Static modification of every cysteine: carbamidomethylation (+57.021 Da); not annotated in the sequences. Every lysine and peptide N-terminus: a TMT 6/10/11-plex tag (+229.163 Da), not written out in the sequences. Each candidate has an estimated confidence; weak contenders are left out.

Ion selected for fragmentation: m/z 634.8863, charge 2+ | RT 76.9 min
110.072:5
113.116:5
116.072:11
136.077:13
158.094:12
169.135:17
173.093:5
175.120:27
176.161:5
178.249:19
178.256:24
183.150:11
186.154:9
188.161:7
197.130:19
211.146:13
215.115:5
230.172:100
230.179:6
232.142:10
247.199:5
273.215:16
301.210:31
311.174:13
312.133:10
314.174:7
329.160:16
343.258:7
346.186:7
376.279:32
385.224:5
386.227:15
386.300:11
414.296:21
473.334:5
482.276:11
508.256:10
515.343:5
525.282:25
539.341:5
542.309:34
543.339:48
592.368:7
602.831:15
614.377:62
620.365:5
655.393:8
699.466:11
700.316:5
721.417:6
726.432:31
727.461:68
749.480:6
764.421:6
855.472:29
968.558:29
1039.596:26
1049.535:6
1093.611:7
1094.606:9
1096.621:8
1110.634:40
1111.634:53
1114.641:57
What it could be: {"AIEALPVNGR": "confident"}
Modified residues: only the fixed ones; Theoretical neutral mass: 1267.7451 Da; Error: +10.2 ppm; Share of listed intensity explained: 59%; Cleavages seen: 8 of 9; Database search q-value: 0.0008; From protein: Uncharacterized protein (Dhaf_1512, B8FP39); Residues: 176-185; Protein's organism: Desulfitobacterium hafniense; Stretches of unproven order: P6-V7
Annotation:
* 158.094 = y1-NH3
* 169.135 = PV-CO internal
* 175.120 = y1
* 183.150 = LP-CO internal
* 197.130 = PV internal
* 211.146 = LP internal
* 215.115 = y2-NH3
* 230.172 = cleaved tag
* 232.142 = y2
* 273.215 = a1
* 301.210 = b1
* 311.174 = PVN internal
* 314.174 = IEA internal
* 329.160 = y3-NH3
* 346.186 = y3
* 386.300 = a2
* 414.296 = b2
* 515.343 = a3
* 525.282 = y5-NH3
* 542.309 = y5
* 543.339 = b3
* 614.377 = b4
* 655.393 = y6
* 699.466 = a5
* 726.432 = y7
* 727.461 = b5
* 855.472 = y8
* 968.558 = y9

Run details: The sample material stems from Desulfitobacterium hafniense DCB-2. Sample details: strain: DCB-2; material: cells; extract: OFF-Gel peptide fraction; fraction: 06. Proteins were digested with trypsin. Instrument used: Orbitrap Fusion Lumos. Fragmentation used: HCD.